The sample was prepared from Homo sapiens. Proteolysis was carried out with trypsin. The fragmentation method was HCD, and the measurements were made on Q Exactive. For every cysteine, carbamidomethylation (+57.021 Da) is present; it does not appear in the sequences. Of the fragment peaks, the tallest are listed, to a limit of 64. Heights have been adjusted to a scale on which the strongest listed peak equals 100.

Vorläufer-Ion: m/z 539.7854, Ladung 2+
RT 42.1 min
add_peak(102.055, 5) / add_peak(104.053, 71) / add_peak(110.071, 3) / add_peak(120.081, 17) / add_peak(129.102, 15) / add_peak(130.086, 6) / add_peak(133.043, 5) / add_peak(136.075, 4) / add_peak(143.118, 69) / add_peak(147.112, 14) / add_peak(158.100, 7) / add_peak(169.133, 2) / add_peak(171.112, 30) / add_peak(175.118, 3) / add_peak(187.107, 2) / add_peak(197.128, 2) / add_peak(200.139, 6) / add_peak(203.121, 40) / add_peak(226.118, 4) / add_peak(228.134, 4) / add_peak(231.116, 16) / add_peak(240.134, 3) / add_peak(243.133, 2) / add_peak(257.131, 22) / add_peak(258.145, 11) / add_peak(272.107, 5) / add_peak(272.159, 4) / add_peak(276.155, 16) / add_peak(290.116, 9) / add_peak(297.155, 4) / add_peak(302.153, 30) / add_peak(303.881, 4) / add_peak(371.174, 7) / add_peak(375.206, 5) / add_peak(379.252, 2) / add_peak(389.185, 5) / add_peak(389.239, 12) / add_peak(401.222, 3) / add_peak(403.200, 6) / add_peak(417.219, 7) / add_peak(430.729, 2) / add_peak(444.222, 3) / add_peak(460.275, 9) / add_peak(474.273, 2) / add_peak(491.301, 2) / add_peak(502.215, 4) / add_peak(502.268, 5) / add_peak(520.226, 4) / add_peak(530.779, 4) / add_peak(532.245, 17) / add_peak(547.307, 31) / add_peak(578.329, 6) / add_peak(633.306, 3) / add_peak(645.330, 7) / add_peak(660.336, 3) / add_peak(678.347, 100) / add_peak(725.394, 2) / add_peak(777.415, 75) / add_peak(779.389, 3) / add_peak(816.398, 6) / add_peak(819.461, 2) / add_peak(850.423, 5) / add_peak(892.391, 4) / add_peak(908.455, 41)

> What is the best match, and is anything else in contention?
GLMVMSAIEK (near certain)

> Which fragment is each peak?
y1: 147.112
y2: 276.155
y3: 389.239
y4: 460.275
y5: 547.307
y6: 678.347
y7: 777.415
y8: 908.455
b2: 171.112
b3: 302.153
b4: 401.222
y1-H2O: 129.102
y1-NH3: 130.086
y2-H2O: 258.145
y6-H2O: 660.336
y9-H2O++: 502.268
a2: 143.118
parent-H2O++: 530.779
int MV-CO: 203.121
int MV: 231.116
int IE: 243.133
int MSA-H2O: 272.107
int SAI: 272.159
int MSA: 290.116
int VMSA: 389.185
int MSAI: 403.200
E immonium: 102.055
M immonium: 104.053